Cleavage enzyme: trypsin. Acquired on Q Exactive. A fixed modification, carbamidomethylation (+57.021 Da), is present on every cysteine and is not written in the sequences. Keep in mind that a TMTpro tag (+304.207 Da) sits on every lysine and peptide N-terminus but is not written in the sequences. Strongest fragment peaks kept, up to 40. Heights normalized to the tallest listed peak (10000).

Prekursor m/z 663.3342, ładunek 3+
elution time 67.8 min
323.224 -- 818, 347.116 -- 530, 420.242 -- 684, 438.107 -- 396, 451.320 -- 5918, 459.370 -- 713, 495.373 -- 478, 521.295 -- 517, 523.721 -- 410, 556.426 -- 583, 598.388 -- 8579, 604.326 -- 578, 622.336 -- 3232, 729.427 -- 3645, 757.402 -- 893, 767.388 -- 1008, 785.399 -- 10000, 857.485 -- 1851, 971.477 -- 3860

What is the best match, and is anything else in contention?
DTTYWCQMFK, probability 0.99

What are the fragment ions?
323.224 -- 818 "?", 347.116 -- 530 "int(WC)", 420.242 -- 684 "b1", 438.107 -- 396 "?", 451.320 -- 5918 "y1", 459.370 -- 713 "?", 495.373 -- 478 "?", 521.295 -- 517 "b2", 523.721 -- 410 "?", 556.426 -- 583 "?", 598.388 -- 8579 "y2", 604.326 -- 578 "b3-H2O", 622.336 -- 3232 "b3", 729.427 -- 3645 "y3", 757.402 -- 893 "a4", 767.388 -- 1008 "b4-H2O", 785.399 -- 10000 "b4", 857.485 -- 1851 "y4", 971.477 -- 3860 "b5"

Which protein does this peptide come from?
DBH-like monooxygenase protein 1 (MOXD1, Q6UVY6), residues 200 to 209.

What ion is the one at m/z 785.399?
m/z 785.399 is assigned as b4, that is, the first 4 residues (DTTY), charge 1+.